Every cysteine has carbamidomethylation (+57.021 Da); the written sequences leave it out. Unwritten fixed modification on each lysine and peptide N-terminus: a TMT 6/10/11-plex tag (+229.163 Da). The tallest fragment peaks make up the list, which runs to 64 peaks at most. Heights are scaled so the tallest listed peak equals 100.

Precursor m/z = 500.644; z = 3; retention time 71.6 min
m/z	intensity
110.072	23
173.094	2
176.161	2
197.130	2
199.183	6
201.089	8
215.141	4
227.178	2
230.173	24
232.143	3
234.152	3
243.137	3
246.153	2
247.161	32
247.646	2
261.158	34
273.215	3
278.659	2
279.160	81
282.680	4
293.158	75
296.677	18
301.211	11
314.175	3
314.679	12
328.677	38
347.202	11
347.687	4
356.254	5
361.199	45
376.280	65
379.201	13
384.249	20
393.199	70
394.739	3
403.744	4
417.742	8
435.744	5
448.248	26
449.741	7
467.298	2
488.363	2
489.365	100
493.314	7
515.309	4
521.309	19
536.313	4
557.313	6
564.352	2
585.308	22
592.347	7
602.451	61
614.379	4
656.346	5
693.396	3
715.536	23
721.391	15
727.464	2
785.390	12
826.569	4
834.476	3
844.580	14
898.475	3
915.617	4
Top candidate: AM(ox)HAEIILK (0.99)
Molecular formula: C62[13C]8H120N14[15N]2O17S | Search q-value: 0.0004 | Taxon: Desulfitobacterium hafniense
Ion assignments: [(376.280, "y1"), (489.365, "y2"), (602.451, "y3"), (715.536, "y4"), (844.580, "y5"), (915.617, "y6"), (301.211, "b1"), (448.248, "b2"), (585.308, "b3"), (293.158, "b3^2"), (656.346, "b4"), (328.677, "b4^2"), (785.390, "b5"), (393.199, "b5^2"), (898.475, "b6"), (449.741, "b6^2"), (826.569, "y5-H2O"), (384.249, "b2-CH4SO"), (521.309, "b3-CH4SO"), (592.347, "b4-CH4SO"), (721.391, "b5-CH4SO"), (834.476, "b6-CH4SO"), (273.215, "a1"), (557.313, "a3"), (173.094, "internal AE-CO"), (199.183, "internal II-CO"), (201.089, "internal AE"), (215.141, "internal EI-CO"), (227.178, "internal II"), (243.137, "internal EI"), (314.175, "internal AEI"), (110.072, "imm(H)"), (230.173, "cleaved tag")]

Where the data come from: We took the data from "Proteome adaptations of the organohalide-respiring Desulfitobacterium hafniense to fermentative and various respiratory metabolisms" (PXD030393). The sample was sourced from Desulfitobacterium hafniense DCB-2. Experimental condition: strain: DCB-2; material: cells; extract: OFF-Gel peptide fraction; fraction: 09. Proteolytic enzyme: trypsin. Instrument: Orbitrap Fusion Lumos, HCD.